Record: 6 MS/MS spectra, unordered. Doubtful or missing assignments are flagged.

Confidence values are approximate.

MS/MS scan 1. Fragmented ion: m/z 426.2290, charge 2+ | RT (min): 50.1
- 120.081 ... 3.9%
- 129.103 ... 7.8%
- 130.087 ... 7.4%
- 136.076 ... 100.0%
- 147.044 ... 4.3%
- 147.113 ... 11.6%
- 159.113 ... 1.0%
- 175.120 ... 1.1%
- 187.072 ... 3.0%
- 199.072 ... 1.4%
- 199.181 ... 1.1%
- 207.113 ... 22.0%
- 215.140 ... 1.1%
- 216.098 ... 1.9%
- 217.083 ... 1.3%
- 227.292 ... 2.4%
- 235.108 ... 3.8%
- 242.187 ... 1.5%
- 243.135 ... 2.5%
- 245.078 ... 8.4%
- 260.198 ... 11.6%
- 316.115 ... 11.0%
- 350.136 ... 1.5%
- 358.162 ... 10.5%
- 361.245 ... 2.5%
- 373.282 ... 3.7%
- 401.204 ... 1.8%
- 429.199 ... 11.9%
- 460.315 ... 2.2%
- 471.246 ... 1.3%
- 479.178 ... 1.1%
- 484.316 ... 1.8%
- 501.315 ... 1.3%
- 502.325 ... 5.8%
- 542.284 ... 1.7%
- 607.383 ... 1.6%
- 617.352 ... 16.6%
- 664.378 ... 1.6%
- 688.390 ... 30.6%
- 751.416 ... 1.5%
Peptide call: YADELIK (98%)
Interpreted peaks:
- 120.081 ... 3.9% ?
- 129.103 ... 7.8% y1-H2O+
- 130.087 ... 7.4% y1-NH3+
- 136.076 ... 100.0% imm Y
- 147.044 ... 4.3% ?
- 147.113 ... 11.6% y1+
- 159.113 ... 1.0% ?
- 175.120 ... 1.1% ?
- 187.072 ... 3.0% int(AD)
- 199.072 ... 1.4% ?
- 199.181 ... 1.1% ?
- 207.113 ... 22.0% a2+
- 215.140 ... 1.1% int(EL-CO)
- 216.098 ... 1.9% ?
- 217.083 ... 1.3% int(DE-CO)
- 227.292 ... 2.4% ?
- 235.108 ... 3.8% b2+
- 242.187 ... 1.5% y2-H2O+
- 243.135 ... 2.5% int(EL)
- 245.078 ... 8.4% int(DE)
- 260.198 ... 11.6% y2+
- 316.115 ... 11.0% int(ADE)
- 350.136 ... 1.5% b3+
- 358.162 ... 10.5% int(DEL)
- 361.245 ... 2.5% ?
- 373.282 ... 3.7% y3+
- 401.204 ... 1.8% ?
- 429.199 ... 11.9% int(ADEL)
- 460.315 ... 2.2% ?
- 471.246 ... 1.3% int(DELI)
- 479.178 ... 1.1% b4+
- 484.316 ... 1.8% y4-H2O+
- 501.315 ... 1.3% ?
- 502.325 ... 5.8% y4+
- 542.284 ... 1.7% ?
- 607.383 ... 1.6% ?
- 617.352 ... 16.6% y5+
- 664.378 ... 1.6% ?
- 688.390 ... 30.6% y6+
- 751.416 ... 1.5% ?

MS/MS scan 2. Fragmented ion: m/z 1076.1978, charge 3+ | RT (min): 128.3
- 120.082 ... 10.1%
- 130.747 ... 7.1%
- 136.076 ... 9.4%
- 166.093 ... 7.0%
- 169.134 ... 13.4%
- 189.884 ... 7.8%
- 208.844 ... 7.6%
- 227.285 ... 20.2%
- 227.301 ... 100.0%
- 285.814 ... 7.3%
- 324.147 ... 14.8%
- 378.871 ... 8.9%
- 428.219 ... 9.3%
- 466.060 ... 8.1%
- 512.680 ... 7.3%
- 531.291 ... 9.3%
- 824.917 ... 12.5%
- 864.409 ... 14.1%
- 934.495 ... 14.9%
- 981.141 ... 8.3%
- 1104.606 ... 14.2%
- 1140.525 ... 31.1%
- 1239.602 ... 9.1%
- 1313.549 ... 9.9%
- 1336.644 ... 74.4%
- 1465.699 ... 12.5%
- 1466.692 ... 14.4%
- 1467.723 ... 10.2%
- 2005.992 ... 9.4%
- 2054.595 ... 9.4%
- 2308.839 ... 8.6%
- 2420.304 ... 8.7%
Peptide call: WHLLQQQGLSGSQQGLEPVFEAC[Methylthio]LDQLR (90%)
Interpreted peaks:
- 120.082 ... 10.1% imm F
- 130.747 ... 7.1% ?
- 136.076 ... 9.4% ?
- 166.093 ... 7.0% ?
- 169.134 ... 13.4% ?
- 189.884 ... 7.8% ?
- 208.844 ... 7.6% ?
- 227.285 ... 20.2% ?
- 227.301 ... 100.0% ?
- 285.814 ... 7.3% ?
- 324.147 ... 14.8% b2+
- 378.871 ... 8.9% ?
- 428.219 ... 9.3% int(QGLE)
- 466.060 ... 8.1% ?
- 512.680 ... 7.3% ?
- 531.291 ... 9.3% y4+
- 824.917 ... 12.5% b15++
- 864.409 ... 14.1% y7+
- 934.495 ... 14.9% b7+
- 981.141 ... 8.3% ?
- 1104.606 ... 14.2% b9+
- 1140.525 ... 31.1% y9+
- 1239.602 ... 9.1% y10+
- 1313.549 ... 9.9% ?
- 1336.644 ... 74.4% y11+
- 1465.699 ... 12.5% y12+
- 1466.692 ... 14.4% y12+ M+1
- 1467.723 ... 10.2% ?
- 2005.992 ... 9.4% ?
- 2054.595 ... 9.4% ?
- 2308.839 ... 8.6% ?
- 2420.304 ... 8.7% ?

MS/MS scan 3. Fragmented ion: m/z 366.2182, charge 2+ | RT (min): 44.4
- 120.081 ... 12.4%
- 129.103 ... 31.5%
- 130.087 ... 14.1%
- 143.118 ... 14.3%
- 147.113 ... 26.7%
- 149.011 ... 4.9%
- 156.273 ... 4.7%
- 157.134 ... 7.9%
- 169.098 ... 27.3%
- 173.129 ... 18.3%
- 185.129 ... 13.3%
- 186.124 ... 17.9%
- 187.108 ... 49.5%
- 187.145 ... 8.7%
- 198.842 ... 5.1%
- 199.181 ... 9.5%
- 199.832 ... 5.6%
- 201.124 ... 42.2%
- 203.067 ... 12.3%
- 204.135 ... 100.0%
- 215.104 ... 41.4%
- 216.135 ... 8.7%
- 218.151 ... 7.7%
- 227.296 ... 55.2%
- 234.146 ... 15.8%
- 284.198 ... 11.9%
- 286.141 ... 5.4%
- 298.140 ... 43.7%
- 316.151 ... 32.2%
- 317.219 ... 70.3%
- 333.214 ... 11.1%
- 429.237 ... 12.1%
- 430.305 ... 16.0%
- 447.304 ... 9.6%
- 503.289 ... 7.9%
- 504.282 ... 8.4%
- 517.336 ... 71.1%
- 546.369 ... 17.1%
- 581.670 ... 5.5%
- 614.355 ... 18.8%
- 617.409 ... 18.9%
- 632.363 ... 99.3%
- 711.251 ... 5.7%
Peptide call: VDSLLGK (50%); alternatively VDSLIGK (50%)
Interpreted peaks for the leading candidate:
- 120.081 ... 12.4% ?
- 129.103 ... 31.5% y1-H2O+
- 130.087 ... 14.1% y1-NH3+
- 143.118 ... 14.3% ?
- 147.113 ... 26.7% y1+
- 149.011 ... 4.9% ?
- 156.273 ... 4.7% ?
- 157.134 ... 7.9% ?
- 169.098 ... 27.3% ?
- 173.129 ... 18.3% int(SL-CO)
- 185.129 ... 13.3% ?
- 186.124 ... 17.9% y2-H2O+
- 187.108 ... 49.5% a2+
- 187.145 ... 8.7% ?
- 198.842 ... 5.1% ?
- 199.181 ... 9.5% ?
- 199.832 ... 5.6% ?
- 201.124 ... 42.2% int(SL)
- 203.067 ... 12.3% int(DS)
- 204.135 ... 100.0% y2+
- 215.104 ... 41.4% b2+
- 216.135 ... 8.7% ?
- 218.151 ... 7.7% ?
- 227.296 ... 55.2% ?
- 234.146 ... 15.8% ?
- 284.198 ... 11.9% int(LLG)
- 286.141 ... 5.4% ?
- 298.140 ... 43.7% int(DSL-H2O)
- 316.151 ... 32.2% int(DSL)
- 317.219 ... 70.3% y3+
- 333.214 ... 11.1% ?
- 429.237 ... 12.1% int(DSLL)
- 430.305 ... 16.0% y4+
- 447.304 ... 9.6% ?
- 503.289 ... 7.9% ?
- 504.282 ... 8.4% ?
- 517.336 ... 71.1% y5+
- 546.369 ... 17.1% ?
- 581.670 ... 5.5% ?
- 614.355 ... 18.8% y6-H2O+
- 617.409 ... 18.9% ?
- 632.363 ... 99.3% y6+
- 711.251 ... 5.7% ?

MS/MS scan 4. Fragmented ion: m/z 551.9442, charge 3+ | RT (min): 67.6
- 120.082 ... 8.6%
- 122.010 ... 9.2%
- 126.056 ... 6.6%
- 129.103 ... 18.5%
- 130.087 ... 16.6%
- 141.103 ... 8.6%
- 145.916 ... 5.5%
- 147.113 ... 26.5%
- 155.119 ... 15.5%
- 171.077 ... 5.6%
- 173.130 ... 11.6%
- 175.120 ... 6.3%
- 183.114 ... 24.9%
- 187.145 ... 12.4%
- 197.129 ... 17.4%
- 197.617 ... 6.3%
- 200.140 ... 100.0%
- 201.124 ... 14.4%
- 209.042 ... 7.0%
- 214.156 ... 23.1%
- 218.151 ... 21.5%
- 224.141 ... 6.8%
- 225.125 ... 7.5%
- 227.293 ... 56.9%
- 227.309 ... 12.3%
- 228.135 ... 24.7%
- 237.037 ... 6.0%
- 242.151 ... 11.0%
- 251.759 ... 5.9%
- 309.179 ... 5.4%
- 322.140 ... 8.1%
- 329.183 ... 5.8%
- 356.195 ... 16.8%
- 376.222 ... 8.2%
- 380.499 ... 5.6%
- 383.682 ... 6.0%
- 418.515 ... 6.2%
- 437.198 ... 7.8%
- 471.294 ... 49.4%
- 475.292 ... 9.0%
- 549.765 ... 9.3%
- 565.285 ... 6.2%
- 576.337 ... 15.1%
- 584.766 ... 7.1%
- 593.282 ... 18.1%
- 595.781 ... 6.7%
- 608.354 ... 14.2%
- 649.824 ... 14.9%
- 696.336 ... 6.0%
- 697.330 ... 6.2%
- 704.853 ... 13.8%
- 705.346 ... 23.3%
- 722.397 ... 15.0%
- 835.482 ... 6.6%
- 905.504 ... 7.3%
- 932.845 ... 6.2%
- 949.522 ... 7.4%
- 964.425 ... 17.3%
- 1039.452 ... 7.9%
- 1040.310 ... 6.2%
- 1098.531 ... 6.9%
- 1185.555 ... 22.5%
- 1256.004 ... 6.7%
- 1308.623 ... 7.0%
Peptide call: NLQLSC[Methylthio]NLNHPGVAK (99%)
Interpreted peaks:
- 120.082 ... 8.6% ?
- 122.010 ... 9.2% ?
- 126.056 ... 6.6% ?
- 129.103 ... 18.5% y1-H2O+
- 130.087 ... 16.6% y1-NH3+
- 141.103 ... 8.6% ?
- 145.916 ... 5.5% ?
- 147.113 ... 26.5% y1+
- 155.119 ... 15.5% ?
- 171.077 ... 5.6% ?
- 173.130 ... 11.6% ?
- 175.120 ... 6.3% ?
- 183.114 ... 24.9% ?
- 187.145 ... 12.4% ?
- 197.129 ... 17.4% ?
- 197.617 ... 6.3% ?
- 200.140 ... 100.0% a2+
- 201.124 ... 14.4% y2-NH3+
- 209.042 ... 7.0% int(SC[Methylthio]-CO)
- 214.156 ... 23.1% int(LQ-CO)
- 218.151 ... 21.5% y2+
- 224.141 ... 6.8% ?
- 225.125 ... 7.5% ?
- 227.293 ... 56.9% ?
- 227.309 ... 12.3% ?
- 228.135 ... 24.7% b2+
- 237.037 ... 6.0% int(SC[Methylthio])
- 242.151 ... 11.0% int(LQ)
- 251.759 ... 5.9% ?
- 309.179 ... 5.4% ?
- 322.140 ... 8.1% ?
- 329.183 ... 5.8% int(QLS)
- 356.195 ... 16.8% b3+
- 376.222 ... 8.2% ?
- 380.499 ... 5.6% ?
- 383.682 ... 6.0% ?
- 418.515 ... 6.2% ?
- 437.198 ... 7.8% ?
- 471.294 ... 49.4% y5+
- 475.292 ... 9.0% ?
- 549.765 ... 9.3% y10++
- 565.285 ... 6.2% ?
- 576.337 ... 15.1% ?
- 584.766 ... 7.1% y11-NH3++
- 593.282 ... 18.1% y11++
- 595.781 ... 6.7% ?
- 608.354 ... 14.2% y6+
- 649.824 ... 14.9% y12++
- 696.336 ... 6.0% ?
- 697.330 ... 6.2% ?
- 704.853 ... 13.8% y13-H2O++
- 705.346 ... 23.3% y13-NH3++
- 722.397 ... 15.0% y7+
- 835.482 ... 6.6% y8+
- 905.504 ... 7.3% ?
- 932.845 ... 6.2% ?
- 949.522 ... 7.4% y9+
- 964.425 ... 17.3% ?
- 1039.452 ... 7.9% ?
- 1040.310 ... 6.2% ?
- 1098.531 ... 6.9% y10+
- 1185.555 ... 22.5% y11+
- 1256.004 ... 6.7% ?
- 1308.623 ... 7.0% ?

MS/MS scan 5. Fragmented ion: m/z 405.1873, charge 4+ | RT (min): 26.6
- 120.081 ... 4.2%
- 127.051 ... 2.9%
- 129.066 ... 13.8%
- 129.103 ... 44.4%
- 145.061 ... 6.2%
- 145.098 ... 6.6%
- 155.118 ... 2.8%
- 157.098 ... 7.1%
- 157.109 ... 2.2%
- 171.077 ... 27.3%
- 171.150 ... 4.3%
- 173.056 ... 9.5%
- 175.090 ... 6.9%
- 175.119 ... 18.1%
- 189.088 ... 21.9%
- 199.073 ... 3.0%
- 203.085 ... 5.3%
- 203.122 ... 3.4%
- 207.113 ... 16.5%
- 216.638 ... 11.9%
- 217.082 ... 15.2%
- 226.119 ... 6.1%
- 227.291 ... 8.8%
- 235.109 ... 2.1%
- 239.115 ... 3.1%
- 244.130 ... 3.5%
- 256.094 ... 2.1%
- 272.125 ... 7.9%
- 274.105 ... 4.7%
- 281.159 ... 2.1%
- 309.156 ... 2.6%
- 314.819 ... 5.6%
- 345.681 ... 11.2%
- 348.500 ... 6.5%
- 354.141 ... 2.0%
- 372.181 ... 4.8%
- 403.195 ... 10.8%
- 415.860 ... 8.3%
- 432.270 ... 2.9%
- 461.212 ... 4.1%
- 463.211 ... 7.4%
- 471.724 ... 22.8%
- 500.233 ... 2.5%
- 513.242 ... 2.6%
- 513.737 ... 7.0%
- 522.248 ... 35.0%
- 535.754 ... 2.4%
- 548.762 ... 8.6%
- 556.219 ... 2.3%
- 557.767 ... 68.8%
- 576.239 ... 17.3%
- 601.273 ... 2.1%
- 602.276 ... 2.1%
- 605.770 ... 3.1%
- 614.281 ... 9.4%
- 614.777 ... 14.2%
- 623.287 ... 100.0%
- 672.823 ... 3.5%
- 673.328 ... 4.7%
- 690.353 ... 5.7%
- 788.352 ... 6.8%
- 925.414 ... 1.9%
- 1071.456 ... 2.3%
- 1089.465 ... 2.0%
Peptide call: TDGVMATHDEETRR (99%)
Interpreted peaks:
- 120.081 ... 4.2% ?
- 127.051 ... 2.9% ?
- 129.066 ... 13.8% ?
- 129.103 ... 44.4% int(GV-CO)
- 145.061 ... 6.2% int(DG-CO)
- 145.098 ... 6.6% ?
- 155.118 ... 2.8% ?
- 157.098 ... 7.1% int(GV)
- 157.109 ... 2.2% y1-H2O+
- 171.077 ... 27.3% ?
- 171.150 ... 4.3% ?
- 173.056 ... 9.5% int(DG)
- 175.090 ... 6.9% int(MA-CO)
- 175.119 ... 18.1% y1+
- 189.088 ... 21.9% a2+
- 199.073 ... 3.0% b2-H2O+
- 203.085 ... 5.3% int(MA)
- 203.122 ... 3.4% ?
- 207.113 ... 16.5% ?
- 216.638 ... 11.9% y3++
- 217.082 ... 15.2% b2+
- 226.119 ... 6.1% ?
- 227.291 ... 8.8% ?
- 235.109 ... 2.1% ?
- 239.115 ... 3.1% int(TH)
- 244.130 ... 3.5% ?
- 256.094 ... 2.1% b3-H2O+
- 272.125 ... 7.9% int(DGV)
- 274.105 ... 4.7% b3+
- 281.159 ... 2.1% y4++
- 309.156 ... 2.6% ?
- 314.819 ... 5.6% y7+++
- 345.681 ... 11.2% y5++
- 348.500 ... 6.5% y8+++
- 354.141 ... 2.0% int(THD)
- 372.181 ... 4.8% y9+++
- 403.195 ... 10.8% y6++
- 415.860 ... 8.3% y10+++
- 432.270 ... 2.9% y3+
- 461.212 ... 4.1% ?
- 463.211 ... 7.4% y7-NH3++
- 471.724 ... 22.8% y7++
- 500.233 ... 2.5% ?
- 513.242 ... 2.6% y8-H2O++
- 513.737 ... 7.0% y8-NH3++
- 522.248 ... 35.0% y8++
- 535.754 ... 2.4% ?
- 548.762 ... 8.6% y9-H2O++
- 556.219 ... 2.3% ?
- 557.767 ... 68.8% y9++
- 576.239 ... 17.3% ?
- 601.273 ... 2.1% ?
- 602.276 ... 2.1% ?
- 605.770 ... 3.1% ?
- 614.281 ... 9.4% y10-H2O++
- 614.777 ... 14.2% y10-NH3++
- 623.287 ... 100.0% y10++
- 672.823 ... 3.5% y11++
- 673.328 ... 4.7% y5-NH3+
- 690.353 ... 5.7% y5+
- 788.352 ... 6.8% y6-NH3+
- 925.414 ... 1.9% y7-NH3+
- 1071.456 ... 2.3% ?
- 1089.465 ... 2.0% ?

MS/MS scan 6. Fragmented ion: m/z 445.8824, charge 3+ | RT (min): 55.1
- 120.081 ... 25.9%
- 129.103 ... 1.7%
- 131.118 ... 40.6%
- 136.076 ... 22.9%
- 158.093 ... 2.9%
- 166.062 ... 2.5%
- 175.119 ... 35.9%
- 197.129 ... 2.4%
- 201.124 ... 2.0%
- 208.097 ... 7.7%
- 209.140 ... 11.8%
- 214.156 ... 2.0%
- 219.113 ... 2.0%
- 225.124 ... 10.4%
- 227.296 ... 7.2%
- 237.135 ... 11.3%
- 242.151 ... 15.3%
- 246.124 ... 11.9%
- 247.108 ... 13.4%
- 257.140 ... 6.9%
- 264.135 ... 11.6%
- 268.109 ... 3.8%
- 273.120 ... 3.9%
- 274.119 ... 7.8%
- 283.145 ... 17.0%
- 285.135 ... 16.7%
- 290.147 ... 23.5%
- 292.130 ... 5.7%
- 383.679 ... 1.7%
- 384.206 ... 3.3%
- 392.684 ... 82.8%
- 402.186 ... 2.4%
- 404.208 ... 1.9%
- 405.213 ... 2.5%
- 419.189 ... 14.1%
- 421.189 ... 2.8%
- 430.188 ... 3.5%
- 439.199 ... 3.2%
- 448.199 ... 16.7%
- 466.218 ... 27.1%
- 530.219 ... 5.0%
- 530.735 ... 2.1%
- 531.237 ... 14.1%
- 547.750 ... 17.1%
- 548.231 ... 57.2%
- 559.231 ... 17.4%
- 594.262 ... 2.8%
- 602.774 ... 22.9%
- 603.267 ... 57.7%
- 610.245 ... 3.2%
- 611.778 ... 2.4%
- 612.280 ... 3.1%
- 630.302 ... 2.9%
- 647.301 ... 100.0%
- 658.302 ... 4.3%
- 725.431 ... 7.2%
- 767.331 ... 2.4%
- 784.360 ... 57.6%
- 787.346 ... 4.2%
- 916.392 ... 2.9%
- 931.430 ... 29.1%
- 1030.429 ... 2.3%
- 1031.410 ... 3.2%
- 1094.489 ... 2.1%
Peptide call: LQYFHVEEDR (99%)
Interpreted peaks:
- 120.081 ... 25.9% imm F
- 129.103 ... 1.7% ?
- 131.118 ... 40.6% ?
- 136.076 ... 22.9% imm Y
- 158.093 ... 2.9% y1-NH3+
- 166.062 ... 2.5% ?
- 175.119 ... 35.9% y1+
- 197.129 ... 2.4% ?
- 201.124 ... 2.0% ?
- 208.097 ... 7.7% ?
- 209.140 ... 11.8% int(HV-CO)
- 214.156 ... 2.0% a2+
- 219.113 ... 2.0% ?
- 225.124 ... 10.4% b2-NH3+
- 227.296 ... 7.2% ?
- 237.135 ... 11.3% int(HV)
- 242.151 ... 15.3% b2+
- 246.124 ... 11.9% ?
- 247.108 ... 13.4% ?
- 257.140 ... 6.9% int(FH-CO)
- 264.135 ... 11.6% int(QY-CO)
- 268.109 ... 3.8% ?
- 273.120 ... 3.9% y2-NH3+
- 274.119 ... 7.8% ?
- 283.145 ... 17.0% ?
- 285.135 ... 16.7% int(FH)
- 290.147 ... 23.5% y2+
- 292.130 ... 5.7% int(QY)
- 383.679 ... 1.7% y6-H2O++
- 384.206 ... 3.3% int(FHV)
- 392.684 ... 82.8% y6++
- 402.186 ... 2.4% ?
- 404.208 ... 1.9% ?
- 405.213 ... 2.5% b3+
- 419.189 ... 14.1% y3+
- 421.189 ... 2.8% ?
- 430.188 ... 3.5% ?
- 439.199 ... 3.2% int(QYF)
- 448.199 ... 16.7% int(YFH)
- 466.218 ... 27.1% y7++
- 530.219 ... 5.0% y4-H2O+
- 530.735 ... 2.1% ?
- 531.237 ... 14.1% ?
- 547.750 ... 17.1% y8++
- 548.231 ... 57.2% y4+
- 559.231 ... 17.4% ?
- 594.262 ... 2.8% ?
- 602.774 ... 22.9% y9-H2O++
- 603.267 ... 57.7% y9-NH3++
- 610.245 ... 3.2% ?
- 611.778 ... 2.4% y9++
- 612.280 ... 3.1% y9++ M+1
- 630.302 ... 2.9% ?
- 647.301 ... 100.0% y5+
- 658.302 ... 4.3% ?
- 725.431 ... 7.2% ?
- 767.331 ... 2.4% y6-NH3+
- 784.360 ... 57.6% y6+
- 787.346 ... 4.2% ?
- 916.392 ... 2.9% ?
- 931.430 ... 29.1% y7+
- 1030.429 ... 2.3% ?
- 1031.410 ... 3.2% ?
- 1094.489 ... 2.1% y8+

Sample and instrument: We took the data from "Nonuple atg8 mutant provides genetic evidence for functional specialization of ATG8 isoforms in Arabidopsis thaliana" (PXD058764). Sampled organism(s): Arabidopsis thaliana. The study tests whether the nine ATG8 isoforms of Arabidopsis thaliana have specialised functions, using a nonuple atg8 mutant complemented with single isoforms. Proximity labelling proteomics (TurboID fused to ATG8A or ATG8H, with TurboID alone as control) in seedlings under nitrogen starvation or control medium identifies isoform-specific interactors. Conditions of this sample: strain: Col-0; material: seedlings, 7-day-old; extract: streptavidin pull-down of biotinylated proteins, on-bead trypsin digest. Digestion: trypsin. Note that the data were acquired on Orbitrap Exploris 480 with HCD fragmentation.